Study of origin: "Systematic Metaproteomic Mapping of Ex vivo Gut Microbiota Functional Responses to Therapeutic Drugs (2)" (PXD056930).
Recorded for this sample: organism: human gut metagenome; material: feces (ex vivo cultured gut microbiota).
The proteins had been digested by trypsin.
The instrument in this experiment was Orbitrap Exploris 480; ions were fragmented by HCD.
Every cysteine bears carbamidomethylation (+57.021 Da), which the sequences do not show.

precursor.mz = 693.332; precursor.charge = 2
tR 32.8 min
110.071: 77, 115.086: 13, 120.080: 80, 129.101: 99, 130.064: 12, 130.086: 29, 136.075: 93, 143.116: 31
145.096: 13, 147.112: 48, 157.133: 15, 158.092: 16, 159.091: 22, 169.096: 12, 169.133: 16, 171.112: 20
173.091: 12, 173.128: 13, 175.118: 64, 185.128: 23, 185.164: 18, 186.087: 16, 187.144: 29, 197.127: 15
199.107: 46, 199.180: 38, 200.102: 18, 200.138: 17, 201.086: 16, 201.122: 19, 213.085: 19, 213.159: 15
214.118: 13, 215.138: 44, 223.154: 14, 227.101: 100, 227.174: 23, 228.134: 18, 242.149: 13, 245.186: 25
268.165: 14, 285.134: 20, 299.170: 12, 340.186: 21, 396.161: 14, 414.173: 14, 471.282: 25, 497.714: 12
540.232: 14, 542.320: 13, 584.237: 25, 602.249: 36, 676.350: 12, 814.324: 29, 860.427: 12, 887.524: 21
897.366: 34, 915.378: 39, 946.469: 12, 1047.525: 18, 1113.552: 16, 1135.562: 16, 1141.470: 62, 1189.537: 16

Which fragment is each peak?
245.186 is y2; 471.282 is y4; 285.134 is b2; 414.173 is b3; 602.249 is b5; 814.324 is b7; 915.378 is b8; 1141.470 is b10; 227.174 is y2-H2O; 396.161 is b3-H2O; 584.237 is b5-H2O; 897.366 is b8-H2O; 497.714 is b9-H2O 2+; 340.186 is internal PEI; 110.071 is imm(H); 120.080 is imm(F)

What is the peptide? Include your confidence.
HFESTPDTPEII
Posterior probability: 99%

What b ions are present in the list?
b2, b3, b5, b7, b8 and b10.

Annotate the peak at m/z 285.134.
Peak at m/z 285.134, assigned b2: the first 2 residues (HF), charge 1+.

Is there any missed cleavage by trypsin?
None were missed.

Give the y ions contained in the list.
y2 and y4.